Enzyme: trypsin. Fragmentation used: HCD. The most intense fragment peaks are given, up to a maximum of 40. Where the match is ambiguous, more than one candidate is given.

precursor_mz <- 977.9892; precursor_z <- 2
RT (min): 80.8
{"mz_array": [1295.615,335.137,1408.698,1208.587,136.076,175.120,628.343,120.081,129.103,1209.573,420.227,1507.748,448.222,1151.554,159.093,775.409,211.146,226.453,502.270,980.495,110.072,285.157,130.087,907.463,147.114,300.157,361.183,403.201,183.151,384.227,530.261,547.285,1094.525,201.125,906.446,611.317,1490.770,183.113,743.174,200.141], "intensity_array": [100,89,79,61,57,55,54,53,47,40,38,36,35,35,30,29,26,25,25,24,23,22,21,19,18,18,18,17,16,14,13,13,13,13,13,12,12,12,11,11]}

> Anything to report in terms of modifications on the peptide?
The answer is no.

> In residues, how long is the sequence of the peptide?
Peptide length = 19 residues.

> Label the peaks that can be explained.
175.12 [y1] | 361.18 [y3] | 628.34 [y6] | 775.41 [y7] | 906.45 [y8] | 1094.53 [y10] | 1151.55 [y11] | 1208.59 [y12] | 1295.62 [y13] | 1408.70 [y14] | 1507.75 [y15] | 335.14 [b3] | 448.22 [b4] | 547.29 [b5] | 611.32 [y6-NH3] | 530.26 [b5-NH3] | 420.23 [a4] | 183.11 [internal LS-H2O] | 201.13 [internal LS] | 285.16 [internal GNI] | 300.16 [internal IAD] | 384.23 [internal GNIV] | 120.08 [imm(F)] | 136.08 [imm(Y)]

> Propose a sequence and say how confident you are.
YGNIVLSGGSTMFPGIADR (99%)

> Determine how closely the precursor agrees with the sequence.
The calculated m/z comes out at 977.9882, for an error of +1.0 ppm.

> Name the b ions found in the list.
b3, b4 and b5.